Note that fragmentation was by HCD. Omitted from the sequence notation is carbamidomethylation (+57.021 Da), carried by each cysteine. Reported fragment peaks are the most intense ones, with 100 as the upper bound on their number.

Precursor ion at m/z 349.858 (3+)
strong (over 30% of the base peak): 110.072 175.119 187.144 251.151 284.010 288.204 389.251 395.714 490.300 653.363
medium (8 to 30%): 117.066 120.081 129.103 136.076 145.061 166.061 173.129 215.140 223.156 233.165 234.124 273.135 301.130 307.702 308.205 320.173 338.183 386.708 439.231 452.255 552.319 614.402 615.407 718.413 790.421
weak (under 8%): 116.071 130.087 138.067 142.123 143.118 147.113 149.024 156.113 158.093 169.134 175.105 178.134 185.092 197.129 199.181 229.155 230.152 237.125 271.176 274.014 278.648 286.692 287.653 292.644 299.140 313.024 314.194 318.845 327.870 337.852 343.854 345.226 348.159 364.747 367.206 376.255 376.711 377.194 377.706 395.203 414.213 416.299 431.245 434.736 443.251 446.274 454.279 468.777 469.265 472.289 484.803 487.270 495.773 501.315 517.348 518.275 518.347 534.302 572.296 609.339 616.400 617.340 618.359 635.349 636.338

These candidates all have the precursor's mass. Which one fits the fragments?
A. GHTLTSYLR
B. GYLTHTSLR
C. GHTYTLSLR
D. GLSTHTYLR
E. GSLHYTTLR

Answer: E
Matches (b and y ions) = 5 for A, 3 for B, 4 for C, 7 for D and 11 for E.

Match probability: 99%
Labelled peaks: 110.072 = H immonium, 117.066 = a2, 136.076 = Y immonium, 145.061 = b2, 158.093 = y1-17, 175.119 = y1, 187.144 = int. TL-28, 197.129 = int. TL-18, 215.140 = int. TL, 223.156 = int. LH-28, 230.152 = a3, 251.151 = int. LH, 271.176 = y2-17, 273.135 = int. HY-28, 288.204 = y2, 301.130 = int. HY, 320.173 = int. SLH-18, 338.183 = int. SLH, 343.854 = p-18^3, 377.194 = b4-18, 386.708 = y6-18^2, 389.251 = y3, 395.203 = b4, 395.714 = y6^2, 414.213 = int. LHY, 443.251 = y7-18^2, 452.255 = y7^2, 472.289 = y4-18, 490.300 = y4, 495.773 = y8^2, 635.349 = y5-18, 636.338 = y5-17, 653.363 = y5, 790.421 = y6